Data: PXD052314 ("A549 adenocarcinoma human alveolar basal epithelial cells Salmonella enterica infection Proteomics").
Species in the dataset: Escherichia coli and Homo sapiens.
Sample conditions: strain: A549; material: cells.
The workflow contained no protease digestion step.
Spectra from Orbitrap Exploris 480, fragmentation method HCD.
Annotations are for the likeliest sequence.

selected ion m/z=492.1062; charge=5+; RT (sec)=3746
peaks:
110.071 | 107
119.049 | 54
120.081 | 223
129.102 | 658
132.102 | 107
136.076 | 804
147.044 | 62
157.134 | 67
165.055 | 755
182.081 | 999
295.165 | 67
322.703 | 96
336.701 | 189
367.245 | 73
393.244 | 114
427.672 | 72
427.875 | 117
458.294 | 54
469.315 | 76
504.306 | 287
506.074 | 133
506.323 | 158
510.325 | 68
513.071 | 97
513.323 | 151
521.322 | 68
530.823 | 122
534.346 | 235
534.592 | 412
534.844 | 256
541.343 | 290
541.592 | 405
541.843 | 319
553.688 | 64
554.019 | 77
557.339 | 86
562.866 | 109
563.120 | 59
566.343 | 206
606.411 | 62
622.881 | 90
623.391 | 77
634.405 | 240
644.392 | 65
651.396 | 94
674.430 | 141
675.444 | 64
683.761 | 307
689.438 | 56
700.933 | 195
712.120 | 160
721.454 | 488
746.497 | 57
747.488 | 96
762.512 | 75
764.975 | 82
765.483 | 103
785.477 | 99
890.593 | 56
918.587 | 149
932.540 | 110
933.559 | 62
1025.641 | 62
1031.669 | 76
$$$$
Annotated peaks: 182.08 y1, 295.17 y2, 367.25 b3, 504.31 b4, 336.70 b6²⁺, 785.48 b7, 393.24 b7²⁺, 932.54 b8, 530.82 b9²⁺, 566.34 b10²⁺, 622.88 b11²⁺, 651.40 b12²⁺, 700.93 b13²⁺, 764.98 b14²⁺, 510.33 b14³⁺, 683.76 b19³⁺, 721.45 b20³⁺, 557.34 b10-H2O²⁺, 521.32 PPRGI internal, 634.41 PPRGIL internal, 110.07 immonium H, 120.08 immonium F, 136.08 immonium Y, 765.48 b14²⁺ M+1
Ranked matches:
* PLRHPALFKAIGVKPPRGILLY (confidence 99%)
Modifications: none
Precursor error: +0.1 ppm
Explained intensity: 46%
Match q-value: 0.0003
Protein: Transitional endoplasmic reticulum ATPase (VCP, P55072)
Position in protein: 223-244
Precursor neutral mass: 2455.495 Da